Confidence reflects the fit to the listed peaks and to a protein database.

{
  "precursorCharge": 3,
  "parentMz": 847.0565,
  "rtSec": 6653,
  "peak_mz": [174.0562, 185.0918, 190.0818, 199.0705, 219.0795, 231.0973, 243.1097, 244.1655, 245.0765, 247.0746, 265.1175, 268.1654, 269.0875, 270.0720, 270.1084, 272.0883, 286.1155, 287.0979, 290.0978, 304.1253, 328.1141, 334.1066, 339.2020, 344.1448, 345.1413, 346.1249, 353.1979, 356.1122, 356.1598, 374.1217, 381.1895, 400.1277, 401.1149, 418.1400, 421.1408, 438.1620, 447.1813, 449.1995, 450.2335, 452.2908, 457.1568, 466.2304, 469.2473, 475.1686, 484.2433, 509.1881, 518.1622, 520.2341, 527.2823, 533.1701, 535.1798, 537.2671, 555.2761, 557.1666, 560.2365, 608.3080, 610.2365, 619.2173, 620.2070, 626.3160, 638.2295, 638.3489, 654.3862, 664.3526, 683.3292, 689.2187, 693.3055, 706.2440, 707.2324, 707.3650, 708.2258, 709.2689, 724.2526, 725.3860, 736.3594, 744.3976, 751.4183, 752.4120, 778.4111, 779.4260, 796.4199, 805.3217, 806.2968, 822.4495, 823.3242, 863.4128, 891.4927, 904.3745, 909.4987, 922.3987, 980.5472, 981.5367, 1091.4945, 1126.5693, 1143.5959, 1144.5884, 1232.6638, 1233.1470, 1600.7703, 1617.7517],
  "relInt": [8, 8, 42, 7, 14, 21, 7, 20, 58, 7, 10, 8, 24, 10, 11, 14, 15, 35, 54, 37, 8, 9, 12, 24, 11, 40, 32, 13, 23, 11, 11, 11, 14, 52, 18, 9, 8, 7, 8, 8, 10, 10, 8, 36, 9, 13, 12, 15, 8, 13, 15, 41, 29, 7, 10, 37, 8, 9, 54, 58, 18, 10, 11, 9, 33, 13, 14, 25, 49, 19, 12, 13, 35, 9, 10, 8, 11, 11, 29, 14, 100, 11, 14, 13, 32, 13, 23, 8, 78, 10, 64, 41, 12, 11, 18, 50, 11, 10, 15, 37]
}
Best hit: ASEGPLAGILAYTEDEVVSSDMNGN
Confidence: 99%
Molecular formula: C106H167N27O43S; Monoisotopic mass: 2538.1432 Da; Error: +1.8 ppm; Share of listed intensity explained: 66%; Backbone bonds with an ion: 13 of 24; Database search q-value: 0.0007; From protein: Glyceraldehyde-3-phosphate dehydrogenase (GPD, Q8WZN0); Protein's organism: Sordaria macrospora
Identified fragments:
m/z 190.0818: y2
m/z 304.1253: y3
m/z 724.2526: y7
m/z 823.3242: y8
m/z 922.3987: y9
m/z 345.1413: b4
m/z 555.2761: b6
m/z 626.3160: b7
m/z 683.3292: b8
m/z 796.4199: b9
m/z 909.4987: b10
m/z 980.5472: b11
m/z 1143.5959: b12
m/z 1617.7517: b16
m/z 286.1155: y3-18
m/z 287.0979: y3-17
m/z 418.1400: y4-17
m/z 533.1701: y5-17
m/z 619.2173: y6-18
m/z 620.2070: y6-17
m/z 706.2440: y7-18
m/z 707.2324: y7-17
m/z 805.3217: y8-18
m/z 806.2968: y8-17
m/z 904.3745: y9-18
m/z 270.1084: b3-18
m/z 537.2671: b6-18
m/z 608.3080: b7-18
m/z 778.4111: b9-18
m/z 891.4927: b10-18
m/z 527.2823: a6
m/z 219.0795: DM-28 internal
m/z 231.0973: TE internal
m/z 245.0765: ED internal
m/z 247.0746: DM internal
m/z 265.1175: YT internal
m/z 268.1654: GPL internal
m/z 272.0883: SSD-18 internal
m/z 290.0978: SSD internal
m/z 328.1141: TED-18 internal
m/z 334.1066: SDM internal
m/z 339.2020: GPLA internal
m/z 344.1448: DEV internal
m/z 346.1249: TED internal
m/z 374.1217: EDE internal
m/z 421.1408: SSDM internal
m/z 475.1686: TEDE internal
m/z 509.1881: YTED internal

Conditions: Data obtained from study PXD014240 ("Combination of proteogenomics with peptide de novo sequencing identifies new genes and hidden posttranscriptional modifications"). The sample was taken from Sordaria macrospora. The peptides come from proteins digested with trypsin.